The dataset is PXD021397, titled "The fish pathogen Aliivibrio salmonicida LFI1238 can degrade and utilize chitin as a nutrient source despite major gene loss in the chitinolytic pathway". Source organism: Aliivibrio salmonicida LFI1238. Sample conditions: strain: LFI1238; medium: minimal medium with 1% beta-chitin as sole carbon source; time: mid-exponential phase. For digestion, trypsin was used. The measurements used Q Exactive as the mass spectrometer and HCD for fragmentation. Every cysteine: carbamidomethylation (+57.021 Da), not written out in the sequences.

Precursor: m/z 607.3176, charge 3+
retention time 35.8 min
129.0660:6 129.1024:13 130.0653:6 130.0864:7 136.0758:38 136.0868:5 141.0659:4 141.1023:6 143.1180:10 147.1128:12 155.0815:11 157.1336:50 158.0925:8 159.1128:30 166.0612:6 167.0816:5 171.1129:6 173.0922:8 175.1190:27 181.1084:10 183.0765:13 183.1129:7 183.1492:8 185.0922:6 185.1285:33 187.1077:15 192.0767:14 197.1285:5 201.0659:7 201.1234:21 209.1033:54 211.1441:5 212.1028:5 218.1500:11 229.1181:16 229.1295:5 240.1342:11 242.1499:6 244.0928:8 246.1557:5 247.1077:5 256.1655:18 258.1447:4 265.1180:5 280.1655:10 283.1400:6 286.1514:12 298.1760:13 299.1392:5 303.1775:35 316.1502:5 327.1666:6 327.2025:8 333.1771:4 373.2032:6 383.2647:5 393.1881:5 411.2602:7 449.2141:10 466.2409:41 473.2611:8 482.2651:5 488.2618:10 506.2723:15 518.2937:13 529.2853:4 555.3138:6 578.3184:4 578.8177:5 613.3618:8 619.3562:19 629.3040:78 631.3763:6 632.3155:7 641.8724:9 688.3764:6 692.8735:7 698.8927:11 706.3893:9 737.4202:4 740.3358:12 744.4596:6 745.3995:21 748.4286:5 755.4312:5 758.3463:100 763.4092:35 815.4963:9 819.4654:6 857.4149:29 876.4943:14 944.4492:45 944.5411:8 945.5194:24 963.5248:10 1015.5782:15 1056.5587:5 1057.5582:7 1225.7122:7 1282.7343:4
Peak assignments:
ion	m/z
internal-GA	129.0660
Y immonium	136.0758
internal-GL-CO	143.1180
y1-NH3	158.0925
internal-SV-CO	159.1128
internal-PS-H2O	167.0816
internal-GL	171.1129
y1	175.1190
a2	181.1084
internal-SL-H2O	183.1129
internal-PS	185.0922
internal-SV	187.1077
internal-SL	201.1234
b2	209.1033
internal-VE	229.1181
y2-NH3	229.1295
internal-LSG-H2O	240.1342
y2	246.1557
internal-LSG	258.1447
internal-PSL-H2O	280.1655
y3-NH3	286.1514
internal-PSL	298.1760
y3	303.1775
internal-SVE	316.1502
b8-H2O++	373.2032
b4	393.1881
internal-PSLL	411.2602
y4-NH3	449.2141
y4	466.2409
b10-H2O++	473.2611
b10++	482.2651
b5-H2O	488.2618
b5	506.2723
internal-PSLLSG	555.3138
b6	619.3562
y5	629.3040
b7-H2O	688.3764
b7	706.3893
y6-H2O	740.3358
b8-H2O	745.3995
y6	758.3463
b8	763.4092
y7	857.4149
b9	876.4943
y8	944.4492
b10-H2O	945.5194
b10	963.5248
Sequence: AHPSLLSGLSVEYYGAR [firm, 99%]
Chemical formula: C82H126N22O25
Calculated monoisotopic mass: 1818.9264 Da
Matched intensity: 66%
Backbone bonds with an ion: 14 of 16
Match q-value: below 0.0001
Source protein: Ribosome-recycling factor (frr, B6EK54)
Observed mass: 1818.931 Da
Residues the ladder does not order: A1-H2, P3-S4
Another precursor seems to contribute: AIAAVNGPIAEALIGKDAK/3 at m/z 608.02, with y1 147.1128, b2 185.1285, y2 218.1500, b3 256.1655, b4 327.2025, y3 333.1771, y5 518.2937, y6 631.3763, y7 744.4596, y8 815.4963, y9 944.5411, y10 1015.5782, y12 1225.7122, y13 1282.7343